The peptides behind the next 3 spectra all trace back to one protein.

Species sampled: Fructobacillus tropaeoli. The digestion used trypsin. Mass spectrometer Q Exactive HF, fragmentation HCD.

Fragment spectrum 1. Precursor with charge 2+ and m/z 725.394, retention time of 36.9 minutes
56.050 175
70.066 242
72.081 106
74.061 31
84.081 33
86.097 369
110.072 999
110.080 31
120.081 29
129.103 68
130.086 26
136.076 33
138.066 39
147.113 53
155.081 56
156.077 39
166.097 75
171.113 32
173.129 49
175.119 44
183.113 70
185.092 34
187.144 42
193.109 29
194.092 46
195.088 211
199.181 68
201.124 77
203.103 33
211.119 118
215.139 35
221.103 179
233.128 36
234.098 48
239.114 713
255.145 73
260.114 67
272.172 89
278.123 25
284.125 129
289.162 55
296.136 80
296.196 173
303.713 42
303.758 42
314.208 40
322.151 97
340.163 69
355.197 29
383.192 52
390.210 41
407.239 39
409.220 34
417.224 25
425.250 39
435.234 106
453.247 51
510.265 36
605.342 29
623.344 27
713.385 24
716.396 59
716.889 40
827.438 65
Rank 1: HTTIGLGGPTSGVPR (0.99)
Assigned peaks: y1 = 175.119 | y2 = 272.172 | y7 = 713.385 | y9 = 827.438 | b2 = 239.114 | b3 = 340.163 | b4 = 453.247 | b5 = 510.265 | b6 = 623.344 | y2-NH3 = 255.145 | b2-H2O = 221.103 | b3-H2O = 322.151 | b4-H2O = 435.234 | b6-H2O = 605.342 | a2 = 211.119 | a4 = 425.250 | prec-H2O²⁺ = 716.396 | prec-NH3²⁺ = 716.889 | internal GP = 155.081 | internal IG = 171.113 | internal TT-H2O = 185.092 | internal TI-CO = 187.144 | internal TT = 203.103 | internal TI = 215.139 | imm. P = 70.066 | imm. V = 72.081 | imm. T = 74.061 | imm. L/I = 86.097 | imm. H = 110.072

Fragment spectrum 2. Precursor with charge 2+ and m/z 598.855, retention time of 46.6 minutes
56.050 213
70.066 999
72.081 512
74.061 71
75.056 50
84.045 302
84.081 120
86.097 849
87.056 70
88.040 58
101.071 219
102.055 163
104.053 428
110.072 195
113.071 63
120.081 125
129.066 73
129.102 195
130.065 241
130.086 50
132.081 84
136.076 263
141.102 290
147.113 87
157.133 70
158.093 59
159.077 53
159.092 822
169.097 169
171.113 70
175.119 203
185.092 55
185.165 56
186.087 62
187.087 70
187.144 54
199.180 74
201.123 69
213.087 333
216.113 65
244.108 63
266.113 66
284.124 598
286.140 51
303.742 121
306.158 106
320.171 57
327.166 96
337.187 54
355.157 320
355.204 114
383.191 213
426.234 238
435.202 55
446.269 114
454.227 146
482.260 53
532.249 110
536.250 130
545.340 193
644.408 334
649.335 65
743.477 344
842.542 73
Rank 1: APDAVVVVATVR (0.99)
Assigned peaks: y1 = 175.119 | y4 = 446.269 | y5 = 545.340 | y6 = 644.408 | y7 = 743.477 | y8 = 842.542 | b2 = 169.097 | b3 = 284.124 | b4 = 355.157 | b5 = 454.227 | y1-NH3 = 158.093 | b3-H2O = 266.113 | a2 = 141.102 | a4 = 327.166 | a5 = 426.234 | internal DAV = 286.140 | internal PDAV = 383.191 | internal PDAVV = 482.260 | imm. P = 70.066 | imm. V = 72.081 | imm. T = 74.061 | imm. D = 88.040

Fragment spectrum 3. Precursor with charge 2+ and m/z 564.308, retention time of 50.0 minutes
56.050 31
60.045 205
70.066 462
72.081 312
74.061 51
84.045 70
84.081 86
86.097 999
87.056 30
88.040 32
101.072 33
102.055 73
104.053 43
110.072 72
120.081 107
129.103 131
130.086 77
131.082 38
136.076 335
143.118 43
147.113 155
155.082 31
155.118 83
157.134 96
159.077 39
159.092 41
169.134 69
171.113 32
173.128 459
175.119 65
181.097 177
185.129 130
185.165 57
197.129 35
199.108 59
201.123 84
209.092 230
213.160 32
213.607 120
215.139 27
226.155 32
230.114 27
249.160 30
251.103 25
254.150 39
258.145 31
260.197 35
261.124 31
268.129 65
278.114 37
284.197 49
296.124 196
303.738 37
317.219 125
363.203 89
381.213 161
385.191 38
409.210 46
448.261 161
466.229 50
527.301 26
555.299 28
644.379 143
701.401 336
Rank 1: EPSLGPVMGLK (0.99)
Assigned peaks: y1 = 147.113 | y2 = 260.197 | y3 = 317.219 | y4 = 448.261 | y6 = 644.379 | y7 = 701.401 | y1-H2O = 129.103 | y1-NH3 = 130.086 | b2-H2O = 209.092 | b3-H2O = 296.124 | b4-H2O = 409.210 | b5-H2O = 466.229 | a1 = 102.055 | a2 = 199.108 | prec-H2O²⁺ = 555.299 | internal LG-CO = 143.118 | internal GP = 155.082 | internal PV-CO = 169.134 | internal LG = 171.113 | internal SL-CO = 173.128 | internal PV = 197.129 | internal SL = 201.123 | internal GPV = 254.150 | internal SLG = 258.145 | internal GPVM = 385.191 | imm. S = 60.045 | imm. P = 70.066 | imm. V = 72.081 | imm. E-H2O = 84.045 | imm. K-NH3 = 84.081 | imm. L/I = 86.097 | imm. M = 104.053

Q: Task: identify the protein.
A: Formate--tetrahydrofolate ligase (fhs, A0A3F3H3C6).

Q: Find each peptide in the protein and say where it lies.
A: EPSLGPVMGLK (96-106), HTTIGLGGPTSGVPR (177-191), APDAVVVVATVR (322-333).

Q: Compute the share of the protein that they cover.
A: Residue count: 38 covered of 557 total (7%).